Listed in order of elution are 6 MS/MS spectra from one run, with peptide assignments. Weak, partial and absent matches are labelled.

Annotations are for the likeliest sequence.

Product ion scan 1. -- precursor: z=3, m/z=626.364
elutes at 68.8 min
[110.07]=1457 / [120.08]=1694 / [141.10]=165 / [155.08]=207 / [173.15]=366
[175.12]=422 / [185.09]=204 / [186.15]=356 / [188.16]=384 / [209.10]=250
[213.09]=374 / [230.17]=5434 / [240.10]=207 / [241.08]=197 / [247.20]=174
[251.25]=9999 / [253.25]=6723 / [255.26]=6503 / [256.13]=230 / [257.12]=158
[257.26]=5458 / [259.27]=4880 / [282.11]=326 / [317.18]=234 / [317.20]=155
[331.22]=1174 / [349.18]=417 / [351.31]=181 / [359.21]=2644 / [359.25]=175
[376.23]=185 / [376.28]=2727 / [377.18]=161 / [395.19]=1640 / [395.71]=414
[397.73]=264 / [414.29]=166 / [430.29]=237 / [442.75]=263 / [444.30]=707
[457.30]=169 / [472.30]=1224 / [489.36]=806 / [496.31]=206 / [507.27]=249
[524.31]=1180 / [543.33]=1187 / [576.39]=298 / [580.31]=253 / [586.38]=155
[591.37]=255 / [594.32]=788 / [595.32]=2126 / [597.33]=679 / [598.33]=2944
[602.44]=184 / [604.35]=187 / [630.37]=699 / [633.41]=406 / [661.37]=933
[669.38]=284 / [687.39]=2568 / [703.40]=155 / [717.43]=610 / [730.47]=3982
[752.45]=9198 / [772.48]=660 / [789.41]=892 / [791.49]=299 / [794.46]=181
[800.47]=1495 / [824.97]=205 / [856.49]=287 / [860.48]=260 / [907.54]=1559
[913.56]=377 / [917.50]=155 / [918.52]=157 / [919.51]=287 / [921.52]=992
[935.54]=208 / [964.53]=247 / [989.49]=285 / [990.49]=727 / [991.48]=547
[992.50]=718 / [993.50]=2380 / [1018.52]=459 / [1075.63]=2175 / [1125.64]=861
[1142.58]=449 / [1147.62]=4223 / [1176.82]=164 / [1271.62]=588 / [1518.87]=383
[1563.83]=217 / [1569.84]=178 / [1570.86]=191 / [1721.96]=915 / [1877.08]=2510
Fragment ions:
376.28 → y1 +K(+229.16)
489.36 → y2 +L
576.39 → y3 +S
633.41 → y4 +G
730.47 → y5 +P
964.53 → y7 +PD(+21.98)
703.40 → y12++
1518.87 → y13 +I
359.21 → b1 +(+229.16)-E
472.30 → b2 +I
543.33 → b3 +A
630.37 → b4 +S
687.39 → b5 +G
800.47 → b6 +I
913.56 → b7 +I
1147.62 → b9 +PD(+21.98)
359.25 → y1-NH3
669.38 → b5-H2O
331.22 → a1
444.30 → a2
772.48 → a6
1877.08 → parent
230.17 → intact tag
Possible identities:
1. (+229.16)-EIASGIIPDPGSLK(+229.16), carrying a sodium ion in place of a proton (+21.982 Da) at an undetermined site, 0.90
Precursor neutral mass: 1876.070 Da

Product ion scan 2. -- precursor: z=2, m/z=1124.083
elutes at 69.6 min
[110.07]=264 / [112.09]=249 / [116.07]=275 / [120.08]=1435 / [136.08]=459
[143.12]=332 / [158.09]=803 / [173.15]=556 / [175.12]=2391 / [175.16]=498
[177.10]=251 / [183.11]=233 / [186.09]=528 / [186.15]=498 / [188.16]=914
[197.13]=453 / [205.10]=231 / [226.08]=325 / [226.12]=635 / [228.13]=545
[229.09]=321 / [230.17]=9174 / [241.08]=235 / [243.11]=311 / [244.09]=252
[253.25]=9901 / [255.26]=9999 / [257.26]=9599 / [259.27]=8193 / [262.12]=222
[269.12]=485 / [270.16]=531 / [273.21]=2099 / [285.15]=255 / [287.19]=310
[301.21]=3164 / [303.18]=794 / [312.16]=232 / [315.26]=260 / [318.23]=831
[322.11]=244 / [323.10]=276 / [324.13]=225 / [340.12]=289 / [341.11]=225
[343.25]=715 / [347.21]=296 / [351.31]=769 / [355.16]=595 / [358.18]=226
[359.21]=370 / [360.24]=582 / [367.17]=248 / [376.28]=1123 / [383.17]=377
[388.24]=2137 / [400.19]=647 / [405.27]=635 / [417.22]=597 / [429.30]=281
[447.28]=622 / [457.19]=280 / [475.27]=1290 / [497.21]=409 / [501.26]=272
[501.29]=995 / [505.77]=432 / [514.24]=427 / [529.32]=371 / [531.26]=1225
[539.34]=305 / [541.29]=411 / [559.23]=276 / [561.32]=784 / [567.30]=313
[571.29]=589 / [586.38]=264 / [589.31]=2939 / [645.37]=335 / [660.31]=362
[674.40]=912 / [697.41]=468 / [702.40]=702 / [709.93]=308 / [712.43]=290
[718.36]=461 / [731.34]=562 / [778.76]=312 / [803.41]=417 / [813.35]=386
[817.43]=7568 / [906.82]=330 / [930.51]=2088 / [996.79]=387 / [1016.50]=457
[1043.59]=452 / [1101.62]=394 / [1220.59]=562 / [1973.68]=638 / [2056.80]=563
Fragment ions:
175.12 → y1 +R
303.18 → y2 +Q
417.22 → y3 +N
531.26 → y4 +N
660.31 → y5 +E
731.34 → y6 +A
301.21 → b1 +(+229.16)-A
388.24 → b2 +S
475.27 → b3 +S
589.31 → b4 +N
702.40 → b5 +L
158.09 → y1-NH3
400.19 → y3-NH3
514.24 → y4-NH3
273.21 → a1
360.24 → a2
447.28 → a3
561.32 → a4
674.40 → a5
262.12 → internal GFG
285.15 → internal GIN
112.09 → imm(R-NH3)
120.08 → imm(F)
230.17 → intact tag
Possible identities:
1. (+229.16)-ASSNLNLVGFGINAENNQR, 0.99
From protein: Cupin type-1 domain-containing protein (KIW84_065582, A0A9D5ACP5)
Protein's organism: Pisum sativum
Precursor neutral mass: 2246.151 Da

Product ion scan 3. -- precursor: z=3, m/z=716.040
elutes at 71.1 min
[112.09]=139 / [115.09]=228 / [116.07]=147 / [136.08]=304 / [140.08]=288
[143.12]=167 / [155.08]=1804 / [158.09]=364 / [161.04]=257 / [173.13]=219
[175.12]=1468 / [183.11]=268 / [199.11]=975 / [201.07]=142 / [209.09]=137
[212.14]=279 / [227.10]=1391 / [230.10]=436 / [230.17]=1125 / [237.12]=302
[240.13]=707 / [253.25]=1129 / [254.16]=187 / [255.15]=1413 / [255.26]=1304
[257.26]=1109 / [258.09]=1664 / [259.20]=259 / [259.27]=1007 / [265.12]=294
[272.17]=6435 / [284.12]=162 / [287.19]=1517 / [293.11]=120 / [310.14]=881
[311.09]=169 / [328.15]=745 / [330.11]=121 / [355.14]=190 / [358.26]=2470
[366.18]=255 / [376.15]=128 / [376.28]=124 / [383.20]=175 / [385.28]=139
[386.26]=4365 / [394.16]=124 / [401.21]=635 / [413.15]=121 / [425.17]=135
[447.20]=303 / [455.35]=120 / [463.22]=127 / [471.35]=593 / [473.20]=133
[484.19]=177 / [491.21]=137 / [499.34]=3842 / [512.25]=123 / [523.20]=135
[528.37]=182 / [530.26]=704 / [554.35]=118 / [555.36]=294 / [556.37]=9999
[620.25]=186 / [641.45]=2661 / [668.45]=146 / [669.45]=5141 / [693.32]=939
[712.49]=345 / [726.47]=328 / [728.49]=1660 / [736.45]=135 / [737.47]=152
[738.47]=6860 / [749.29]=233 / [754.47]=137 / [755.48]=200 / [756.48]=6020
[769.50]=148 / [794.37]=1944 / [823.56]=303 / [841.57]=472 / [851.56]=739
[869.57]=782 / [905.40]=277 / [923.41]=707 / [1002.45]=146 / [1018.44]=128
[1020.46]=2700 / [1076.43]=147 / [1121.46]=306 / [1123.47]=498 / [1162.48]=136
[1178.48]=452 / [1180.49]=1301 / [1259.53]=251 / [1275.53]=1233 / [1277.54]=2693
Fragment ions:
175.12 → y1 +R
272.17 → y2 +P
401.21 → y3 +E
530.26 → y4 +E
693.32 → y5 +Y
794.37 → y6 +T
923.41 → y7 +E
1020.46 → y8 +P
1123.47 → y9 +C
1180.49 → y10 +G
1277.54 → y11 +P
287.19 → b1 +[+229.1629]-G
386.26 → b2 +V
499.34 → b3 +L
556.37 → b4 +G
669.45 → b5 +L
756.48 → b6 +S
869.57 → b7 +L
158.09 → y1-NH3
254.16 → y2-H2O
255.15 → y2-NH3
383.20 → y3-H2O
512.25 → y4-H2O
905.40 → y7-H2O
1002.45 → y8-H2O
1162.48 → y10-H2O
1259.53 → y11-H2O
738.47 → b6-H2O
851.56 → b7-H2O
259.20 → a1
358.26 → a2
471.35 → a3
528.37 → a4
641.45 → a5
728.49 → a6
841.57 → a7
155.08 → internal PG
161.04 → internal GC
199.11 → internal PE-CO
201.07 → internal CP
209.09 → internal PE-H2O
227.10 → internal PE
237.12 → internal TY-CO
258.09 → internal PGC
265.12 → internal TY
293.11 → internal YE
310.14 → internal PET-H2O
328.15 → internal PET
330.11 → internal CPE
355.14 → internal PGCP
376.15 → internal ETY-H2O
394.16 → internal ETY
484.19 → internal PGCPE
491.21 → internal PETY
523.20 → internal ETYE
620.25 → internal PETYE
749.29 → internal PETYEE
112.09 → imm(R-NH3)
136.08 → imm(Y)
230.17 → intact tag
Possible identities:
1. [+229.1629]-GVLGLSLPGCPETYEEPR, 0.90
Precursor neutral mass: 2145.098 Da

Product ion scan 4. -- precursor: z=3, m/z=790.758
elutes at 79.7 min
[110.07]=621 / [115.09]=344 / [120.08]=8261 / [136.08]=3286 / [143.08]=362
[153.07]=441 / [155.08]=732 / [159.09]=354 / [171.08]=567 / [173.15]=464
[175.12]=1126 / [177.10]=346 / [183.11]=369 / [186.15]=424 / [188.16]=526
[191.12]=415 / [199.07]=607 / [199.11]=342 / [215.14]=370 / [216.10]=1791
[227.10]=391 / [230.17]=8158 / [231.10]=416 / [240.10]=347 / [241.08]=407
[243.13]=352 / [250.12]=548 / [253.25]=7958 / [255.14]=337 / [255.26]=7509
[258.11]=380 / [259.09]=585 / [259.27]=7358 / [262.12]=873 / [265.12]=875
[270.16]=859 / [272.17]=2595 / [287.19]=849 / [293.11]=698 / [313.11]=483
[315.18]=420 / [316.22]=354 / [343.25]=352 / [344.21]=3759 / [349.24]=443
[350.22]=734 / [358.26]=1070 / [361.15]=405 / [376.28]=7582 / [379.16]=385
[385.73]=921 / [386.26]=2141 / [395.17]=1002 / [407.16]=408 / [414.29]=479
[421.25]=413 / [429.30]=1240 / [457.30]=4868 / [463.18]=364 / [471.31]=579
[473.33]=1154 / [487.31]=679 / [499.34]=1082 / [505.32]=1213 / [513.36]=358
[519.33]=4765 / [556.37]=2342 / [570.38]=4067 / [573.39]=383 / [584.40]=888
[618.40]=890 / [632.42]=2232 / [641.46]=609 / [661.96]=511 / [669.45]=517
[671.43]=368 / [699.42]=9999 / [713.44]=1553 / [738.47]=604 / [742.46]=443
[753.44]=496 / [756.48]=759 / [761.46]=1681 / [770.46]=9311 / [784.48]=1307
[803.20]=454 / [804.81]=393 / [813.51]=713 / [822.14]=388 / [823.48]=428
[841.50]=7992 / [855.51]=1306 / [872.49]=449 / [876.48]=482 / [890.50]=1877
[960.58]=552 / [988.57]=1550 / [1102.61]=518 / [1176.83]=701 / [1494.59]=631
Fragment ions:
376.28 → y1 +K(+229.16)
505.32 → y2 +E
618.40 → y3 +I
761.46 → y4 +E(+14.02)
890.50 → y5 +E
344.21 → b1 +(+229.16)-N
457.30 → b2 +I
570.38 → b3 +L
699.42 → b4 +E
770.46 → b5 +A
841.50 → b6 +A
988.57 → b7 +F
1102.61 → b8 +N
358.26 → y1-H2O
487.31 → y2-H2O
872.49 → y5-H2O
753.44 → b5-NH3
823.48 → b6-H2O
316.22 → a1
429.30 → a2
671.43 → a4
742.46 → a5
813.51 → a6
115.09 → internal AA-CO
143.08 → internal AA
215.14 → internal LE-CO
216.10 → internal NT
243.13 → internal LE
262.12 → internal FN
265.12 → internal YE-CO
293.11 → internal YE
361.15 → internal TNY-H2O
379.16 → internal TNY
407.16 → internal NYE
120.08 → imm(F)
136.08 → imm(Y)
230.17 → intact tag
Possible identities:
1. (+229.16)-NILEAAFNTNYEE(+14.02)IEK(+229.16), 0.50
2. (+229.16)-NILEAAFNTNYEEIE(+14.02)K(+229.16), 0.30
3. something unlisted, 0.20
The peaks do not settle the modification site.
Precursor neutral mass: 2369.252 Da

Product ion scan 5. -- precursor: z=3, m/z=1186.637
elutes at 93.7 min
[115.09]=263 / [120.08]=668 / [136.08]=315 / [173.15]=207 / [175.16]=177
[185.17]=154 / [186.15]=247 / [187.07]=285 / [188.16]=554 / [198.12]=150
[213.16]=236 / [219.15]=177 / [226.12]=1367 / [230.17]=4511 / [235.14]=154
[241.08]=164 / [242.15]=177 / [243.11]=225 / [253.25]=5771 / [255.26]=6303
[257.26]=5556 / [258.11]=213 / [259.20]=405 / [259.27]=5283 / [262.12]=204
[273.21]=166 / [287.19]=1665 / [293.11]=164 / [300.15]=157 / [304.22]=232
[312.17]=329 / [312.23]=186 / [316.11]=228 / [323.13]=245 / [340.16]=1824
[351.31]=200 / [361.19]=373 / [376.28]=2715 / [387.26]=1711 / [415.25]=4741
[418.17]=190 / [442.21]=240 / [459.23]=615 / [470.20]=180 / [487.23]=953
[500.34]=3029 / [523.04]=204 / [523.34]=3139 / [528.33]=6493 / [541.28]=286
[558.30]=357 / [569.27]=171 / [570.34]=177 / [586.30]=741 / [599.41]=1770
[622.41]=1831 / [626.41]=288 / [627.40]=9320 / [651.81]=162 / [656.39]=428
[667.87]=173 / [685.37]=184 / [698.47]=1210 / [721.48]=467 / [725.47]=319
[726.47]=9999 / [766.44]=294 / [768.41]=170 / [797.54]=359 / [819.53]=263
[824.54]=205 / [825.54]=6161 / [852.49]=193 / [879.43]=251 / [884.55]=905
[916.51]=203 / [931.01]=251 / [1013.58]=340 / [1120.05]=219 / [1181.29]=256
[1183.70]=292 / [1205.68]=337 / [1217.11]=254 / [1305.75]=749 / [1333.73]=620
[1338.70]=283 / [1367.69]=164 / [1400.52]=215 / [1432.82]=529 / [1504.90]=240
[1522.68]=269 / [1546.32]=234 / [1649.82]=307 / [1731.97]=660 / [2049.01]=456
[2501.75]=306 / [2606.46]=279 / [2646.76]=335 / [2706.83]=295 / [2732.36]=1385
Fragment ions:
376.28 → y1 +K(+229.16)
523.34 → y2 +F
622.41 → y3 +V
721.48 → y4 +V
884.55 → y5 +Y
1013.58 → y6 +E
1183.70 → y8 +GL
1649.82 → y12
2049.01 → y16
287.19 → b1 +(+229.16)-G
415.25 → b2 +Q
528.33 → b3 +L
627.40 → b4 +V
726.47 → b5 +V
825.54 → b6 +V
259.20 → a1
387.26 → a2
500.34 → a3
599.41 → a4
698.47 → a5
797.54 → a6
185.17 → internal LV-CO
187.07 → internal GE
198.12 → internal PQ-CO
213.16 → internal LV
226.12 → internal PQ
242.15 → internal QL
243.11 → internal QN
258.11 → internal EQ
262.12 → internal NF
293.11 → internal EY
300.15 → internal VAE
312.23 → internal LVV
316.11 → internal GEE
340.16 → internal PQN
361.19 → internal NFV
487.23 → internal PQNF
586.30 → internal PQNFV
685.37 → internal PQNFVV
120.08 → imm(F)
136.08 → imm(Y)
230.17 → intact tag
Possible identities:
1. (+229.16)-GQLVVVPQNFVVAEQAGEEEGLEYVVFK(+229.16) with a sodium ion in place of a proton (+21.982 Da); the site is not settled, 0.90
Precursor neutral mass: 3556.889 Da

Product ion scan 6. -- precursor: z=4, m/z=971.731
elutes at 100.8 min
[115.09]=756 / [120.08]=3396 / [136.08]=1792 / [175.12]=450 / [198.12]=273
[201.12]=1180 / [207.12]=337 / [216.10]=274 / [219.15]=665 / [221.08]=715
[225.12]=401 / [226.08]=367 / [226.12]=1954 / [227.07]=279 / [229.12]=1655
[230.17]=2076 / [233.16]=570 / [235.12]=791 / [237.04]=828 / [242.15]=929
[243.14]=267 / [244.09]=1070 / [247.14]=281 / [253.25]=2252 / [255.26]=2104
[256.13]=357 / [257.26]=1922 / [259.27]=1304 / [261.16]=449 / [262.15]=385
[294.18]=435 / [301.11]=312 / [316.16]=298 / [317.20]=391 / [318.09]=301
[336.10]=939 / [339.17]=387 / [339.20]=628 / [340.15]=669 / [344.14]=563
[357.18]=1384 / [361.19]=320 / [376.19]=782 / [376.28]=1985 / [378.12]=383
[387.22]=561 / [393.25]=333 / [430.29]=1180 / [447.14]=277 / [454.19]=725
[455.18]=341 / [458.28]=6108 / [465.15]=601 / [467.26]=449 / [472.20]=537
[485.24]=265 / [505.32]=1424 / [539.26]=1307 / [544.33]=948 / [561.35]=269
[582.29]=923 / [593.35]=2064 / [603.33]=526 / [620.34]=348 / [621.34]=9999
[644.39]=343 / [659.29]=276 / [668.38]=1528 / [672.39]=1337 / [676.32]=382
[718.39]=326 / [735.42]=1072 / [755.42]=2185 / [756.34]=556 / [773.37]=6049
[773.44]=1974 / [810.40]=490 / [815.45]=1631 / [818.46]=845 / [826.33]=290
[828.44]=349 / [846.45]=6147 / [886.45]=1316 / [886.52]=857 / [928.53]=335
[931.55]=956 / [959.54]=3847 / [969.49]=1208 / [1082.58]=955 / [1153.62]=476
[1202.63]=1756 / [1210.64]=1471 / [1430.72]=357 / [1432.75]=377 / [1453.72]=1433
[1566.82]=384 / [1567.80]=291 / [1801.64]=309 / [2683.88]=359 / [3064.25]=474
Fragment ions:
175.12 → y1 +R
262.15 → y2 +S
376.19 → y3 +N
539.26 → y4 +Y
676.32 → y5 +H
773.37 → y6 +P
886.45 → y7 +L
458.28 → b1 +[+229.1629]-K[+100.0160]
621.34 → b2 +Y
718.39 → b3 +P
846.45 → b4 +Q
959.54 → b5 +L
1202.63 → b7 +QD
659.29 → y5-NH3
756.34 → y6-NH3
969.49 → y8-CH4SO
1082.58 → y9-CH4SO
1153.62 → y10-CH4SO
1210.64 → y11-CH4SO
1453.72 → y13-CH4SO
603.33 → b2-H2O
828.44 → b4-H2O
430.29 → a1
593.35 → a2
818.46 → a4
931.55 → a5
198.12 → internal PQ-CO
201.12 → internal DL-CO
216.10 → internal QD-CO
219.15 → internal FV-CO
226.12 → internal PQ
229.12 → internal DL
233.16 → internal LF-CO
235.12 → internal PH
237.04 → internal SC[+45.9877]
242.15 → internal QL
244.09 → internal QD
247.14 → internal FV
261.16 → internal LF
301.11 → internal NEG
318.09 → internal VSC[+45.9877]-H2O
336.10 → internal VSC[+45.9877]
339.20 → internal PQL
344.14 → internal DLD
357.18 → internal LQD
378.12 → internal C[+45.9877]VE
465.15 → internal SC[+45.9877]VE
467.26 → internal PQLQ
472.20 → internal QDLD
485.24 → internal QLQD
582.29 → internal PQLQD
120.08 → imm(F)
136.08 → imm(Y)
230.17 → intact tag
Possible identities:
1. [+229.1629]-K[+100.0160]YPQLQDLDLFVSC[+45.9877]VEINEGALM[+15.9949]LPHYNSR, 0.40
2. something unlisted, 0.60
Precursor neutral mass: 3882.895 Da

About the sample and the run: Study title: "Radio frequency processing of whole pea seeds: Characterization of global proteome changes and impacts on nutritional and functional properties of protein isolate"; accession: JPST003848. Sample: Lathyrus oleraceus subsp. oleraceus. Conditions of this sample: material: seed protein isolate. Protease for the digest: trypsin. MS/MS acquired on Q Exactive.